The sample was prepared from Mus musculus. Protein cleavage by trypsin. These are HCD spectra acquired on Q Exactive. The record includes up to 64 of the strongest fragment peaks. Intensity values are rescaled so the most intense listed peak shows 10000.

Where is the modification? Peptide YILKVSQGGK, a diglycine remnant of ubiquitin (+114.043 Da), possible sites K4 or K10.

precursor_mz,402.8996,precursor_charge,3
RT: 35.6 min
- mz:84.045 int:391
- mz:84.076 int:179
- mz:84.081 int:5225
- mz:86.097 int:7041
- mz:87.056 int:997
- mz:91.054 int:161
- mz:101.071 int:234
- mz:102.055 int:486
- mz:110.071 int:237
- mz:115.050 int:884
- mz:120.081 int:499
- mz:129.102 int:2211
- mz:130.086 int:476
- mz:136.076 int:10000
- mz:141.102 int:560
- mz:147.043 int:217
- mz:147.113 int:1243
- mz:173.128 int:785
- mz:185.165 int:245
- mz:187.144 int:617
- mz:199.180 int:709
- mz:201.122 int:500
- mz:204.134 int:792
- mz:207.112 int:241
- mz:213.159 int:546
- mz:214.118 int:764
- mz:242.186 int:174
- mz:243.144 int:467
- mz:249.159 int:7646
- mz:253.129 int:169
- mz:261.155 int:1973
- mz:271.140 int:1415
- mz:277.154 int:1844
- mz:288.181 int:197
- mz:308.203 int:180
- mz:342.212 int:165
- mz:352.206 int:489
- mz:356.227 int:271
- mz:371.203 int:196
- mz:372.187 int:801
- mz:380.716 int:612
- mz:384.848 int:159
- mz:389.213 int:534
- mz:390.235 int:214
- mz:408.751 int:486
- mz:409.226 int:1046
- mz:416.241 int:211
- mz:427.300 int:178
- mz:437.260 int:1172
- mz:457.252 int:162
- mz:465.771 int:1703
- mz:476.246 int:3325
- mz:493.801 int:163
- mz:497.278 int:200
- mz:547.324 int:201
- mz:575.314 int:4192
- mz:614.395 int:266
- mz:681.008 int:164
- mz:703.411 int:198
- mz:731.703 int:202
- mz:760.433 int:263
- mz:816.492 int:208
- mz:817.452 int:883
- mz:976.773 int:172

Site assignment: K4 (YILK[GG]VSQGGK). Ion evidence (y1 at 147.113, y5 at 476.246 and y6 at 575.314) fits K4, not K10.

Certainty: very strong
Labelled peaks:
mz,ion
147.113,y1 +K
204.134,y2 +G
261.155,y3 +G
389.213,y4 +Q
476.246,y5 +S
575.314,y6 +V
817.452,y7 +K[GG]
409.226,y7²⁺
465.771,y8²⁺ +L
277.154,b2 +YI
390.235,b3 +L
129.102,y1-H2O
130.086,y1-NH3
243.144,y3-H2O
371.203,y4-H2O
372.187,y4-NH3
249.159,a2
87.056,internal GG-CO
115.050,internal GG
342.212,internal K[GG]V
356.227,internal LK[GG]
84.045,imm. Q-NH3
84.081,imm. K-NH3
86.097,imm. L/I
101.071,imm. Q
136.076,imm. Y